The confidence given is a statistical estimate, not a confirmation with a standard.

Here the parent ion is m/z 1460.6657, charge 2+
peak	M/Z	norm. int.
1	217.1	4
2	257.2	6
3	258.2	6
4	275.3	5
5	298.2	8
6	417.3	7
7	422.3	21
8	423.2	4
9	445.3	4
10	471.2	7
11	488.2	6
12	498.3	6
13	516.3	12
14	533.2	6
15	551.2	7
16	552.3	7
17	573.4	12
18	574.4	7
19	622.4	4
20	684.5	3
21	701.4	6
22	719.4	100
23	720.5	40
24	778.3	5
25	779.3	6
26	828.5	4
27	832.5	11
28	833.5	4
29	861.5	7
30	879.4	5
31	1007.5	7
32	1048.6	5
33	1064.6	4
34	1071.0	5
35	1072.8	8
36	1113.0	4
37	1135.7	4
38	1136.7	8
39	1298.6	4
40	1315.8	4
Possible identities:
- ESAEVFDTKGEESNVYSSEIPAEFQK (confident, 99%)
Modified residues: none
Elemental formula: C127H190N30O49
Monoisotopic mass: 2919.3298 Da
Error: -4.4 ppm
Share of listed intensity explained: 74%
Labelled peaks: {"217.1": "b2", "257.2": "y2-18", "258.2": "y2-17", "275.3": "y2", "422.3": "y3", "423.2": "y3 isotope", "488.2": "a5", "498.3": "b5-18", "516.3": "b5", "533.2": "y4-18", "551.2": "y4", "622.4": "y5", "701.4": "y6-18", "719.4": "y6", "720.5": "y6 isotope", "778.3": "b7", "832.5": "y7", "833.5": "y7 isotope", "879.4": "b8", "1007.5": "b9", "1048.6": "y9", "1064.6": "b10", "1135.7": "y10", "1298.6": "y11"}

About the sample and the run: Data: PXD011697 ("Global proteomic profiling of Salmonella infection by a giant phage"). Sampled organism(s): Salmonella phage SPN3US. Recorded for this sample: material: cells; medium: M9CA medium with glucose. The proteins underwent trypsin digestion. The mass spectrometer used for acquisition was Orbitrap Fusion Lumos. The fragment scans are low resolution (about ±0.5 m/z).